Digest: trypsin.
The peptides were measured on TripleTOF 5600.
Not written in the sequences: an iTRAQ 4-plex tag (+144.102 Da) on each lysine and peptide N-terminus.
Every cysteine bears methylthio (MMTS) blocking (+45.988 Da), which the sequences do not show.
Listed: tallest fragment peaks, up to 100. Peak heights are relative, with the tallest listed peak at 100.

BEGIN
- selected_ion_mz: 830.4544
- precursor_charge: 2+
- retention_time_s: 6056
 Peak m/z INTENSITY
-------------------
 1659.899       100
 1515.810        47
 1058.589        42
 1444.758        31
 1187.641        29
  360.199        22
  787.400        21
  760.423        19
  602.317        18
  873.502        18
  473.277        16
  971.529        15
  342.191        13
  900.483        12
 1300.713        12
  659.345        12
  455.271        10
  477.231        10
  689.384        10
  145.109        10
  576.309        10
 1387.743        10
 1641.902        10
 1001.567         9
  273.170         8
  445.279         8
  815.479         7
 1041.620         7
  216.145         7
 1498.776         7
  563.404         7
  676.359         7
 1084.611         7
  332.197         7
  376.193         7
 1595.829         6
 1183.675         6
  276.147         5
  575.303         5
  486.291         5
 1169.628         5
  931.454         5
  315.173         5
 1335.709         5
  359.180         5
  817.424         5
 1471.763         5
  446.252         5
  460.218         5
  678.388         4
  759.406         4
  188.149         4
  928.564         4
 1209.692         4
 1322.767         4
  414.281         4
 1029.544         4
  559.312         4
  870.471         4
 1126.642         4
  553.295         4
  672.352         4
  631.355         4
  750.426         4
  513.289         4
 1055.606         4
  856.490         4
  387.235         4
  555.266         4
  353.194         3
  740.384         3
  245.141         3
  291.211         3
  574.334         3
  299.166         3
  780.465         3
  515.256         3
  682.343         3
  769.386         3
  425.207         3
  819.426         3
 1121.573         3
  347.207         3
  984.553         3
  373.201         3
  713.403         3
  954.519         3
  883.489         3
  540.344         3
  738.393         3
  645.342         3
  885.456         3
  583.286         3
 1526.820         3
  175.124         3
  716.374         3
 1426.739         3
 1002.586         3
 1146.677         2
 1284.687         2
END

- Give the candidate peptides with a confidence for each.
  1. AGSLEGQLALVTGGSR - secure, 99%

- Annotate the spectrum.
  376.193 -> y4, 477.231 -> y5, 576.309 -> y6, 689.384 -> y7, 760.423 -> y8, 873.502 -> y9, 1001.567 -> y10, 1058.589 -> y11, 1187.641 -> y12, 1300.713 -> y13, 1387.743 -> y14, 1444.758 -> y15, 216.145 -> b1, 273.170 -> b2, 360.199 -> b3, 473.277 -> b4, 602.317 -> b5, 659.345 -> b6, 787.400 -> b7, 900.483 -> b8, 971.529 -> b9, 1084.611 -> b10, 1183.675 -> b11, 460.218 -> y5-17, 672.352 -> y7-17, 856.490 -> y9-17, 984.553 -> y10-17, 1169.628 -> y12-18, 1426.739 -> y15-18, 342.191 -> b3-18, 455.271 -> b4-18, 769.386 -> b7-18, 954.519 -> b9-17, 188.149 -> a1, 332.197 -> a3, 759.406 -> a7, 1659.899 -> parent, 145.109 -> whole tag

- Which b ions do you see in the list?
  b1, b2, b3, b4, b5, b6, b7, b8, b9, b10 and b11.

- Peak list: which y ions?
  y4, y5, y6, y7, y8, y9, y10, y11, y12, y13, y14 and y15.

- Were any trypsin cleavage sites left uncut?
  Missed cleavages: none.

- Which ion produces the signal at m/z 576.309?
  m/z 576.309 represents y6, namely the last 6 residues (VTGGSR), charge 1+.